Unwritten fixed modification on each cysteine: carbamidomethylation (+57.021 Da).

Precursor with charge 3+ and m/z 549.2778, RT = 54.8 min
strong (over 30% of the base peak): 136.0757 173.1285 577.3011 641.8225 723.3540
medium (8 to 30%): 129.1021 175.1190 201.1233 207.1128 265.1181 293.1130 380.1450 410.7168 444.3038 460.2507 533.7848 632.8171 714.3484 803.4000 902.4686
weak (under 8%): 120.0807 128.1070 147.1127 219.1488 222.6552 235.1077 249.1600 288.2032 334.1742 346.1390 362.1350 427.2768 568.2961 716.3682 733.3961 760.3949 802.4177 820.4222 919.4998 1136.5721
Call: SLYESFVSSSDRLR
Est. probability: 0.99
Modifications: none; Elemental formula: C71H112N20O25; Precursor error: +0.5 ppm; Explained intensity: 95%; Species: Homo sapiens; Measured neutral mass: 1644.812 Da; Order not fixed by the main ion series: S1-L2, S9-D11
Fragment matches:
175.1190: y1
288.2032: y2
444.3038: y3
222.6552: y3^2+
733.3961: y6
820.4222: y7
410.7168: y7^2+
919.4998: y8
460.2507: y8^2+
533.7848: y9^2+
577.3011: y10^2+
641.8225: y11^2+
723.3540: y12^2+
201.1233: b2
427.2768: y3-NH3
716.3682: y6-NH3
802.4177: y7-H2O
803.4000: y7-NH3
902.4686: y8-NH3
1136.5721: y10-NH3
568.2961: y10-H2O^2+
632.8171: y11-H2O^2+
714.3484: y12-H2O^2+
173.1285: a2
207.1128: internal-SF-CO
235.1077: internal-SF
265.1181: internal-YE-CO
293.1130: internal-YE
334.1742: internal-SFV
362.1350: internal-YES-H2O
380.1450: internal-YES
120.0807: imm F
136.0757: imm Y

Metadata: Taxon: Homo sapiens. Sample conditions: clinical group: histologically normal; time: fetal; material: ovary; extract: basic reversed-phase peptide fractionation; method: basic reversed-phase fractionation, LTQ Orbitrap Elite; fraction: 17. The digesting enzyme was trypsin. Ion dissociation was performed by HCD.